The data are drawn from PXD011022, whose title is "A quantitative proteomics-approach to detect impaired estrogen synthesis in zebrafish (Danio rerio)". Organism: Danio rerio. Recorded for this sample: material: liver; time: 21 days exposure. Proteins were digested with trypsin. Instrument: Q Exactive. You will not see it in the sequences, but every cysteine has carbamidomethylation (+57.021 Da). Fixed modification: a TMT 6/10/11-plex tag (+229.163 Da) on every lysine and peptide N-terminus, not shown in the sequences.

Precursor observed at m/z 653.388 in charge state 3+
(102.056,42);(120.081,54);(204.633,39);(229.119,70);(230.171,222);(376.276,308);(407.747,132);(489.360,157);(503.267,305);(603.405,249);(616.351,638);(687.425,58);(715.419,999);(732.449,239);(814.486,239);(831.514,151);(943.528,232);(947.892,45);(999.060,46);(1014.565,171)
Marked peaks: [(376.28, "y1"), (489.36, "y2"), (603.41, "y3"), (732.45, "y4"), (831.51, "y5"), (503.27, "b3"), (616.35, "b4"), (715.42, "b5"), (814.49, "b6"), (943.53, "b7"), (1014.57, "b8"), (407.75, "y5-NH3^2+"), (687.43, "a5"), (229.12, "internal DL"), (102.06, "immonium E"), (230.17, "intact tag")]
Suggested sequence: GTDLVVEAIVENLK
Confidence: near certain
Formula: C82[13C]8H154N18[15N]2O27; Calculated mass: 1957.1501 Da; Share of listed intensity explained: 96%; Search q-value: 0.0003; Protein: Hydroxyacyl-coenzyme A dehydrogenase, mitochondrial (hadh, Q6DI22); Protein's organism: Danio rerio; Observed mass: 1957.142 Da; Stretches of unproven order: G1-D3